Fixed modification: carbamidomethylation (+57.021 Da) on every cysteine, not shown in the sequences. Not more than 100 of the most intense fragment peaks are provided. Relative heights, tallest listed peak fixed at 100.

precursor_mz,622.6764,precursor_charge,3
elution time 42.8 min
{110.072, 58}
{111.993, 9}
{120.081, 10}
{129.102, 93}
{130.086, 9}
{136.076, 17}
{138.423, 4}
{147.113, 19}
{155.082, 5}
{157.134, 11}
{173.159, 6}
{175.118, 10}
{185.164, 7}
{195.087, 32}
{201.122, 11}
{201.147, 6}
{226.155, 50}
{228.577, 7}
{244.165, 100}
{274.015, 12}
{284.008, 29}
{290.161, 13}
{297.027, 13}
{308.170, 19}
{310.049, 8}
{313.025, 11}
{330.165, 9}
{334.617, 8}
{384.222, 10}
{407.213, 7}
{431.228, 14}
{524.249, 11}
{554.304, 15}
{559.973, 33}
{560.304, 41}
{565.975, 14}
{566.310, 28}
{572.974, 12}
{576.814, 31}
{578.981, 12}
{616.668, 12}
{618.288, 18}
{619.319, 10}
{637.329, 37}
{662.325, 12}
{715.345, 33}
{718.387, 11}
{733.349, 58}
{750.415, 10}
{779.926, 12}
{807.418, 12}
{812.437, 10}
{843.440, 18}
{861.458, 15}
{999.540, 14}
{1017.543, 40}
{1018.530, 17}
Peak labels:
* 147.113 = y1 +K
* 244.165 = y2 +P
* 662.325 = y6
* 733.349 = y7 +A
* 861.458 = y8 +K
* 431.228 = y8 2+
* 1017.543 = y10 +GV
* 779.926 = y15 2+
* 565.975 = y16 3+ +H
* 308.170 = b3 +LGH
* 524.249 = b5 +TD
* 637.329 = b6 +I
* 750.415 = b7 +L
* 129.102 = y1-H2O
* 130.086 = y1-NH3
* 226.155 = y2-H2O
* 384.222 = y4-H2O
* 715.345 = y7-H2O
* 843.440 = y8-H2O
* 999.540 = y10-H2O
* 290.161 = b3-H2O
* 619.319 = b6-H2O
* 616.668 = p-H2O 3+
* 195.087 = int GH
* 330.165 = int TDI
* 110.072 = imm(H)
Matches:
#1 LGHTDILVGVKAEMGTPK, probability 99%
Mods: none
Intensity explained: 62%
Backbone bonds with an ion: 11 of 17
Protein's organism: Homo sapiens
Residues whose order the peaks leave open: L1-G2, T4-D5, G9-V10, E13-T16

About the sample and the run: The origin of the sample is Homo sapiens. Proteolysis was carried out with trypsin. Fragmentation technique: HCD.